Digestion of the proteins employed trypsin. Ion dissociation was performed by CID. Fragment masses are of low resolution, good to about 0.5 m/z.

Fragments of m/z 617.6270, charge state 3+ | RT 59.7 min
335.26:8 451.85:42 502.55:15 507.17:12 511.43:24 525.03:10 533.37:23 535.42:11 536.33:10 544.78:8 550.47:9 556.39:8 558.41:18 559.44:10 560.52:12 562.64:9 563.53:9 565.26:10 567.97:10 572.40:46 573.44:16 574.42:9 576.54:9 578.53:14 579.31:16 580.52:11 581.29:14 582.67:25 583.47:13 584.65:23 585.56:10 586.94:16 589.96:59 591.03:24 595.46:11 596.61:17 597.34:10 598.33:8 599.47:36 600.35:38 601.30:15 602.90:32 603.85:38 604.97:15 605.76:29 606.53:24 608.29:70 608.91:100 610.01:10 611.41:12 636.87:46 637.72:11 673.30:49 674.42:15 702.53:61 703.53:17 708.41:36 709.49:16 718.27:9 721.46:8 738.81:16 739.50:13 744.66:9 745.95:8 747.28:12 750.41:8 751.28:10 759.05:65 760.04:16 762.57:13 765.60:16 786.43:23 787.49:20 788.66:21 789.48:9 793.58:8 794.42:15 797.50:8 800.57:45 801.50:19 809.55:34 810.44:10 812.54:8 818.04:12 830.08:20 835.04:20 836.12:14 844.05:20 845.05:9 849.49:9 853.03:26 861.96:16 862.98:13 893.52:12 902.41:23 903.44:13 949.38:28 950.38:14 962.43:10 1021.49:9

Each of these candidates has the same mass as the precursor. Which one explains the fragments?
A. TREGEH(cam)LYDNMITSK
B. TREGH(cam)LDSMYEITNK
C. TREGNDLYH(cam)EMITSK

TREGNDLYH(cam)EMITSK, listed as C.

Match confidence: 0.85
Ion assignments: 335.26 y3; 451.85 y7++; 533.37 y8++; 558.41 b5; 572.40 b9++; 579.31 y5; 589.96 y9++; 636.87 b10++; 673.30 b6; 674.42 b6 isotope; 702.53 b11++; 708.41 y6; 709.49 y6 isotope; 759.05 b12++; 786.43 b7; 797.50 y13++; 800.57 b13-H2O++; 809.55 b13++; 853.03 b14++; 902.41 y7; 903.44 y7 isotope; 949.38 b8; 950.38 b8 isotope